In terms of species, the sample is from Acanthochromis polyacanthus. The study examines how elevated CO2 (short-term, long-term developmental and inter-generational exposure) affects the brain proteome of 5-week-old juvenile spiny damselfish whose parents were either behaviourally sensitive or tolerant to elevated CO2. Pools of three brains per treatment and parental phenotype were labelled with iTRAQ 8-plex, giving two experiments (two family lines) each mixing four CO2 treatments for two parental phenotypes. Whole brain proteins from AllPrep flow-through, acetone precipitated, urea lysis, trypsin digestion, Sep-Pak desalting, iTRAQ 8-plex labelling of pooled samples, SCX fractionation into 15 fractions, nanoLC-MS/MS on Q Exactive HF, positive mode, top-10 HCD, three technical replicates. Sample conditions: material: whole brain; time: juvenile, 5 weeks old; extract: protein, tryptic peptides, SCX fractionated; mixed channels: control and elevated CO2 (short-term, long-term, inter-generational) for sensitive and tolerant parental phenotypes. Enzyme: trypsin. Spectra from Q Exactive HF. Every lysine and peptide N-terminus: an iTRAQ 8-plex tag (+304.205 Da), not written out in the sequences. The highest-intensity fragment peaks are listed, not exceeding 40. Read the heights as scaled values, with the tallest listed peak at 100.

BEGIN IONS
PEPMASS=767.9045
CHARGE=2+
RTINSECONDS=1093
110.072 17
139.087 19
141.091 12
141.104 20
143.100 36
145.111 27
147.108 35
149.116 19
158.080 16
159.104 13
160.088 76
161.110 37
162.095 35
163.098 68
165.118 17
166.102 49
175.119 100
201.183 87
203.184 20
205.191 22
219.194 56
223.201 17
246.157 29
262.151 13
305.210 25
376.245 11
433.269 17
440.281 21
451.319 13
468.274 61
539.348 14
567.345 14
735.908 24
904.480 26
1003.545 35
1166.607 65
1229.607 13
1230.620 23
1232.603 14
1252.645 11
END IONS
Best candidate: YVM(ox)TTTTLER
Est. probability: 90%
Other contenders: none close
Mods: oxidation on M3 | Formula: C59[13C]7H111N16[15N]O22S | Mass error: -4.6 ppm | Explained intensity: 24% | Bonds covered: 3 of 9 | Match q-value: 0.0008
Fragment annotation: 175.119 y1+, 305.210 cleaved tag, 440.281 a1+, 468.274 b1+, 539.348 a2+, 567.345 b2+, 735.908 parent-CH4SO++, 1003.545 y9-CH4SO+